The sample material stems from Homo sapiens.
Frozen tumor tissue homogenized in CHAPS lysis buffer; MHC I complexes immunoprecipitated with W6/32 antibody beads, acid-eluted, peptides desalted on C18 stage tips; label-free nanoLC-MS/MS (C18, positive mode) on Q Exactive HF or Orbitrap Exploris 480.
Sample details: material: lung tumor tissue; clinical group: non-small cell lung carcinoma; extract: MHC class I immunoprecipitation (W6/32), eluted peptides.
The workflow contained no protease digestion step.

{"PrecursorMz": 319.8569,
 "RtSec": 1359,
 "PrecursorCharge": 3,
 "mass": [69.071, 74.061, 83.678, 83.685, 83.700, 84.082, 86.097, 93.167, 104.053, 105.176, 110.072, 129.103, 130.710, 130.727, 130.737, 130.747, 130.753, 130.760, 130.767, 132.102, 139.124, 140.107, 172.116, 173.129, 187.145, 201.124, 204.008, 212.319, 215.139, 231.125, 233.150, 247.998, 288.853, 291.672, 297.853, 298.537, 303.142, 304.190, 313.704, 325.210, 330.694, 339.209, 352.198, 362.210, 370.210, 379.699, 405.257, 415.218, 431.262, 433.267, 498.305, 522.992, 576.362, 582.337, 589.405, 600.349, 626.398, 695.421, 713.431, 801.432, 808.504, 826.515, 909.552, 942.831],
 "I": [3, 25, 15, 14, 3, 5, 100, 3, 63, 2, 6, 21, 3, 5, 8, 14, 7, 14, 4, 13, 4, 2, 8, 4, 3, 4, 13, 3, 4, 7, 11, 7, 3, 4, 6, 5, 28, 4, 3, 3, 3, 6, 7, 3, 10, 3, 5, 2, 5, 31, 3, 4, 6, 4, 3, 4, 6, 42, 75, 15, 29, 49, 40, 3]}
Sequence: MISKKHTL (99%)
Modified residues: none
Molecular formula: C42H76N12O11S
Monoisotopic mass: 956.5477 Da
Mass error: +1.2 ppm
Matched intensity: 57%
Cleavages seen: 7 of 7
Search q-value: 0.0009
Protein: 60S ribosomal export protein NMD3 (NMD3, Q96D46)
Position in protein: 335-342
Precursor neutral mass: 956.549 Da
Order not fixed by the main ion series: none
Ion assignments: immonium T (74.061) | immonium K-NH3 (84.082) | immonium L/I (86.097) | immonium M (104.053) | immonium H (110.072) | y(1) (132.102) | int. IS-CO (173.129) | int. IS (201.124) | y(2)-H2O (215.139) | y(2) (233.150) | y(5) 2+ (313.704) | y(3)-H2O (352.198) | y(3) (370.210) | y(4) (498.305) | y(5) (626.398) | y(6)-H2O (695.421) | y(6) (713.431) | y(7)-H2O (808.504) | y(7) (826.515)